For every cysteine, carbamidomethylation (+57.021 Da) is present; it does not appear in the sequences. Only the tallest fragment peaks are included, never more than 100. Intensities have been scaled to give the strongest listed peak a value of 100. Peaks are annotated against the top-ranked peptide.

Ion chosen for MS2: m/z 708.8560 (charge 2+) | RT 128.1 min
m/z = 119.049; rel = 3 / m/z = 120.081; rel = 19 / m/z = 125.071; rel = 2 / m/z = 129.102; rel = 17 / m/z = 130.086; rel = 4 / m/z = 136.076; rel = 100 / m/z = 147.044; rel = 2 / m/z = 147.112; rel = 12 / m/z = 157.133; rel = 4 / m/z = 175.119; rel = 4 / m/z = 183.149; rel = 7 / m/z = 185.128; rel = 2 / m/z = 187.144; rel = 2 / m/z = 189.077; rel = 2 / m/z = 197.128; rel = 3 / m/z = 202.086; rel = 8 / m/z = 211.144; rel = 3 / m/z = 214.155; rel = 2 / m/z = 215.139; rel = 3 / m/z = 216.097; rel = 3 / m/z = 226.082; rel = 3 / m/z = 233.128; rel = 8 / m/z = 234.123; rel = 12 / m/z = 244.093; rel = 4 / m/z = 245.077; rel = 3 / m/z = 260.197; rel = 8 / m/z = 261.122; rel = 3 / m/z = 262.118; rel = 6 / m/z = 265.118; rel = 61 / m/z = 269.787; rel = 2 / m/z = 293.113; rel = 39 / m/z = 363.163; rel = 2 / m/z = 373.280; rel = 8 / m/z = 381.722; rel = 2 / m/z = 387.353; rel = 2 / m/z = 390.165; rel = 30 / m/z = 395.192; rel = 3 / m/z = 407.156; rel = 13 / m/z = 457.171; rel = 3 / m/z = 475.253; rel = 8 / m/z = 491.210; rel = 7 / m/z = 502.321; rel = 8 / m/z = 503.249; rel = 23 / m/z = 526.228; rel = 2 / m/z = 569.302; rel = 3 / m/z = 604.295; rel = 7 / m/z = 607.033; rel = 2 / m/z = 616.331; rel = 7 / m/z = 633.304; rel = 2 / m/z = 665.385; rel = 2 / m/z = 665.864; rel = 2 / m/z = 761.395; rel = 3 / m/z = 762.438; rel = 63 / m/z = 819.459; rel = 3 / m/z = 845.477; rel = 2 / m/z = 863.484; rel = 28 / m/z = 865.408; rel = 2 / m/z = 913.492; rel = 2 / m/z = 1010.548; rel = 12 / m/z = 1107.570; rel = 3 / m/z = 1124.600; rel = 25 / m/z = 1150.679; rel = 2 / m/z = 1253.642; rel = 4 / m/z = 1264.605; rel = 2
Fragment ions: 120.081 imm. F, 129.102 y1-H2O, 130.086 y1-NH3, 136.076 imm. Y, 147.112 y1, 216.097 EN-CO internal, 226.082 EN-H2O internal, 233.128 PY-CO internal, 234.123 NF-CO internal, 244.093 EN internal, 260.197 y2, 261.122 PY internal, 262.118 NF internal, 265.118 a2, 293.113 b2, 363.163 NFT internal, 373.280 y3, 381.722 y6++, 390.165 PYE internal, 407.156 b3, 491.210 TPYE internal, 502.321 y4, 503.249 PYEI internal, 616.331 PYEIL internal, 665.385 y5, 762.438 y6, 845.477 y7-H2O, 863.484 y7, 1010.548 y8, 1107.570 y9-NH3, 1124.600 y9, 1253.642 y10
Top hit: YENFTPYEILK
Reliability: very strong
Molecular formula: C68H97N13O20; Calculated monoisotopic mass: 1415.6973 Da; Mass error: +0.1 ppm; Source protein: Lipoprotein (NAMH_1532, B9L6D3); Precursor neutral mass: 1415.697 Da; Order not fixed by the main ion series: none

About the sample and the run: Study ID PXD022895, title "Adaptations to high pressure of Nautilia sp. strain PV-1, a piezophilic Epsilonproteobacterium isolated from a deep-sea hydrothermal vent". The sample was obtained from Nautilia sp. PV-1. Protein cleavage by trypsin. Acquired on Q Exactive HF.